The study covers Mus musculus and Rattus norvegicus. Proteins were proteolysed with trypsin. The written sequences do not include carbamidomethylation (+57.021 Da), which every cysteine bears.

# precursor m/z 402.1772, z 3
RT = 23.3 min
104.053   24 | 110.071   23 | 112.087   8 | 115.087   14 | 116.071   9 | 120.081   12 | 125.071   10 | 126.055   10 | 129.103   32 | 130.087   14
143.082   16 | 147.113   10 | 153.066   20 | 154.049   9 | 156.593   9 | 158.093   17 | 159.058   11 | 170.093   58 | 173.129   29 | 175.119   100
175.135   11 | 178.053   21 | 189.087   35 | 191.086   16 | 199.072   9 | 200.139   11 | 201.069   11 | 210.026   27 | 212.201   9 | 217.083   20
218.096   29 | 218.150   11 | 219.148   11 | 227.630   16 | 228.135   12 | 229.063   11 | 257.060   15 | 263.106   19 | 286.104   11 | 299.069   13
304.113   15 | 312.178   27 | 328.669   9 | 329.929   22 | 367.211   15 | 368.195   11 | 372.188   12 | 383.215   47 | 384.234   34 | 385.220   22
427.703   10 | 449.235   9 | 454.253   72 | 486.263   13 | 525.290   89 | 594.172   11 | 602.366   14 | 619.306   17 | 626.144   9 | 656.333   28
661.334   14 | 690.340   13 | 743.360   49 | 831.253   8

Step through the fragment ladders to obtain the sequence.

The 3+ precursor at m/z 402.1772 corresponds to a neutral mass of 1203.510 Da.

y series, read from the C-terminus, beginning at water plus a proton (19.018):
y1 175.119: +156.101 = R
y2 312.178: +137.059 = H
y3 383.215: +71.037 = A
y4 454.253: +71.038 = A
y5 525.290: +71.037 = A
y6 656.333: +131.043 = M
y7 743.360: +87.027 = S
From the final y ion to the full peptide (MH+): 461.16 = an unresolved gap

From these steps alone: (461.16 Da)SMAAAHR.

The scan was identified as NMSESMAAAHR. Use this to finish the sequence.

461.16 = NMSE (calculated 461.158)
Its calculated mass is 1203.512 Da, and the precursor gives 1203.510.

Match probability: 0.99
Fragment assignments: 175.119 = y1 | 525.290 = y5 | 454.253 = y4 | 743.360 = y7 | 383.215 = y3 | 189.087 = int(SE-CO) | 218.096 = a2 | 656.333 = y6 | 312.178 = y2 | 104.053 = imm M | 110.071 = imm H | 217.083 = int(SE) | 158.093 = y1-NH3 | 227.630 = y4++ | 143.082 = int(AA) | 304.113 = int(SES) | 115.087 = int(AA-CO) | 372.188 = y7++ | 286.104 = int(SES-H2O) | 229.063 = b2-NH3 | 427.703 = y8-H2O++ | 328.669 = y6++ | 199.072 = int(SE-H2O) | 156.593 = y2++ | 112.087 = imm R-NH3